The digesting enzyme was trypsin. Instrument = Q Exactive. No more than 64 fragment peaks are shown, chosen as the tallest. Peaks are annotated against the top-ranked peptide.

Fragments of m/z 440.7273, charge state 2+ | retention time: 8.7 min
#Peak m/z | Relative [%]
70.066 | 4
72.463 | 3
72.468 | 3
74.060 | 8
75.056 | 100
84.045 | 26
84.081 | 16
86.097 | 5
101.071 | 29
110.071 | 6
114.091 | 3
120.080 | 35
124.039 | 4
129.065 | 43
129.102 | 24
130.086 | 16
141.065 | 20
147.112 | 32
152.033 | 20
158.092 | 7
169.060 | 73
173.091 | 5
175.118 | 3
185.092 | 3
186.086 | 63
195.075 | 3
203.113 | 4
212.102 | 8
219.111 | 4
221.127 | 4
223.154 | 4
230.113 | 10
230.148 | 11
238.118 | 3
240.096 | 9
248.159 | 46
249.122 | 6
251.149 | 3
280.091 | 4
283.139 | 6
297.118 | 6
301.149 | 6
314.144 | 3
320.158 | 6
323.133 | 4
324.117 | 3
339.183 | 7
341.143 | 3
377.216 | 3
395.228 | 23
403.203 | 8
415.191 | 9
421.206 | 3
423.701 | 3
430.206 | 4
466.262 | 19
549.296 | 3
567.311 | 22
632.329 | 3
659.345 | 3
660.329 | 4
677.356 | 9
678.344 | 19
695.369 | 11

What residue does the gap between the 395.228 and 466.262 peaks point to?
Subtraction gives 71.034, which matches the residue mass of alanine (A) (71.037).

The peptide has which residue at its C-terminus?
Lysine, written K.

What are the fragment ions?
147.112 = y1 +K, 248.159 = y2 +T, 395.228 = y3 +F, 466.262 = y4 +A, 567.311 = y5 +T, 695.369 = y6 +Q, 186.086 = b2 +GQ, 314.144 = b3 +Q, 415.191 = b4 +T, 129.102 = y1-H2O, 130.086 = y1-NH3, 230.148 = y2-H2O, 377.216 = y3-H2O, 549.296 = y5-H2O, 677.356 = y6-H2O, 678.344 = y6-NH3, 339.183 = y6-H2O^2, 169.060 = b2-NH3, 297.118 = b3-NH3, 158.092 = a2, 173.091 = internal TA, 212.102 = internal QT-H2O, 219.111 = internal AF, 221.127 = internal FT-CO, 230.113 = internal QT, 249.122 = internal FT, 283.139 = internal QTA-H2O, 301.149 = internal QTA, 320.158 = internal TAF, 421.206 = internal TAFT, 74.060 = T immonium, 84.045 = Q-NH3 immonium, 84.081 = K-NH3 immonium, 101.071 = Q immonium, 120.080 = F immonium

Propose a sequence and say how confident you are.
1. GQQTAFTK - confident

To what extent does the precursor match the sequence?
Theoretical m/z 440.7298; mass error -5.7 ppm.